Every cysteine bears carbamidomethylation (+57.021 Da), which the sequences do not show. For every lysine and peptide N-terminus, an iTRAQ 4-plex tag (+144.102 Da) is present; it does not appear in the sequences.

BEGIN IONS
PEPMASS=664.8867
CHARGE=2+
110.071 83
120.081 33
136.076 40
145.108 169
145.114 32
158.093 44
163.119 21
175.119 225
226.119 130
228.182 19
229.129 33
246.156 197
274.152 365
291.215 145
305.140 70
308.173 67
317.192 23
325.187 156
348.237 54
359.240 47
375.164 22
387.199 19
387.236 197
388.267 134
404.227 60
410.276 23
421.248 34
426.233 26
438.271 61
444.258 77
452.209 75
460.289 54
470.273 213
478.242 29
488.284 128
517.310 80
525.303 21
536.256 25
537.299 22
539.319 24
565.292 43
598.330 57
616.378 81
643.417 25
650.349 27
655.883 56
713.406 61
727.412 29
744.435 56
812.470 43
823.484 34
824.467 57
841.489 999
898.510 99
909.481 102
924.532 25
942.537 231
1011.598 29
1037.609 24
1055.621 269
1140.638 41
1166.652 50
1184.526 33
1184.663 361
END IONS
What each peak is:
175.119 y1
246.156 y2
317.192 y3
404.227 y4
517.310 y5
616.378 y6
744.435 y7
841.489 y8
421.248 y8²⁺
942.537 y9
1055.621 y10
274.152 b1
387.236 b2
488.284 b3
812.470 b6
158.093 y1-NH3
229.129 y2-NH3
387.199 y4-NH3
727.412 y7-NH3
823.484 y8-H2O
824.467 y8-NH3
924.532 y9-H2O
1037.609 y10-H2O
470.273 b3-H2O
359.240 a2
460.289 a3
655.883 precursor-H2O²⁺
226.119 int PQ
325.187 int PQV
426.233 int TPQV
438.271 int PQVI
525.303 int PQVIS
145.108 tag ion
Proposed sequence: ELTPQVISAAR (confidence 0.99)
Modified residues: only the fixed ones | Molecular formula: C55[13C]3H101N16[15N]O18 | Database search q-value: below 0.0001 | Protein match: Vinculin (Vcl, Q64727) | Organism: Mus musculus

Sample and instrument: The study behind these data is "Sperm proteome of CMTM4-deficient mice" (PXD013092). Organism: Mus musculus. Sample conditions: material: sperm; itraq mix: Cmtm4 knockout and wild type. The proteins had been digested by trypsin. Acquisition was done on Q Exactive.